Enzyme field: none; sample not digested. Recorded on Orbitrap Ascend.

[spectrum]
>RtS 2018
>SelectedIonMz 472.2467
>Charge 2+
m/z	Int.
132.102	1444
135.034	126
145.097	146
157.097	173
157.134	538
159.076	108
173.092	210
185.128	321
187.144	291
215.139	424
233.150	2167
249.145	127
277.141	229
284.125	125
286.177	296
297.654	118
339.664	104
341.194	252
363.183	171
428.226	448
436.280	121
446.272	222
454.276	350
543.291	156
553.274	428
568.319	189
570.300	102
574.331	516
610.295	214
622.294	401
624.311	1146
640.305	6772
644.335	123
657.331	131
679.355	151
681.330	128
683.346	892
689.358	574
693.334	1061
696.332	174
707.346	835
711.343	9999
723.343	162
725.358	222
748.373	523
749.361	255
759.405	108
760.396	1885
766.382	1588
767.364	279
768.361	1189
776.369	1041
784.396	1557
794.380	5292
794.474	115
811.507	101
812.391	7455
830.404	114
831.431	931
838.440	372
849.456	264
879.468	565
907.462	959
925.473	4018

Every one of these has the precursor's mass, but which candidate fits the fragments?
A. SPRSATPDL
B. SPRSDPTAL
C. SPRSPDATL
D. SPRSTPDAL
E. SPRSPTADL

SPRSPDATL, candidate C.

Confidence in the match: secure
Explained peaks: {"132.102": "y1", "145.097": "int(AT-CO)", "157.097": "a2", "173.092": "int(AT)", "215.139": "y2-H2O", "233.150": "y2", "284.125": "int(PDA)", "286.177": "y3-H2O", "341.194": "b3", "428.226": "b4", "553.274": "int(PRSPD)", "622.294": "b6-H2O", "624.311": "int(PRSPDA)", "640.305": "b6", "683.346": "a7", "693.334": "b7-H2O", "711.343": "b7", "759.405": "y7", "784.396": "a8", "794.380": "b8-H2O", "812.391": "b8", "838.440": "y8-H2O"}